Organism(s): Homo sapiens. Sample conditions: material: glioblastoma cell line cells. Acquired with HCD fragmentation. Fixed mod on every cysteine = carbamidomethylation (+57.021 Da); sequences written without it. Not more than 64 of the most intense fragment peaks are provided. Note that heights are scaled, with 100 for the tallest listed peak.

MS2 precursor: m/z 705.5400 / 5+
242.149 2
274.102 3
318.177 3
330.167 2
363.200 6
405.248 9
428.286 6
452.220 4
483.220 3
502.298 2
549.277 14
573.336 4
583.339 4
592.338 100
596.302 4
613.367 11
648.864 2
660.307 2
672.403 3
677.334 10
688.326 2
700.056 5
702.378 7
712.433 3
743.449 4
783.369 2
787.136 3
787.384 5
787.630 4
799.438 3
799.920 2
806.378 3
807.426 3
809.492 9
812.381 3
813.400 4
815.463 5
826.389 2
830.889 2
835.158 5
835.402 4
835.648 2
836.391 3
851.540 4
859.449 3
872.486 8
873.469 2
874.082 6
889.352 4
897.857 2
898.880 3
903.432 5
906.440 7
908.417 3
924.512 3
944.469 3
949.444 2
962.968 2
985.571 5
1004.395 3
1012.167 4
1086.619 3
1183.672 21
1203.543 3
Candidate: DASSQGFLPHFQHFATQAIHVGQDPEQWTSR with an M+1 precursor (prob. 0.85)
Formula: C157H224N46O48
Backbone bonds with an ion: 11 of 30
Source protein: Cystathionine gamma-lyase (CTH, P32929)
Residues: 5-35
Protein's organism: Homo sapiens
Observed mass: 3522.664 Da (M+1 peak)
Peak annotations: 549.277 (y4+), 677.334 (y5+), 906.440 (b25+++), 363.200 (y3+), 874.082 (b24+++), 903.432 (b9+), 1012.167 (y26+++), 452.220 (y7++), 1203.543 (y10+), 806.378 (b8+), 274.102 (b3+), 812.381 (y14++), 330.167 (y5-H2O++), 660.307 (y5-NH3+), 949.444 (b26+++)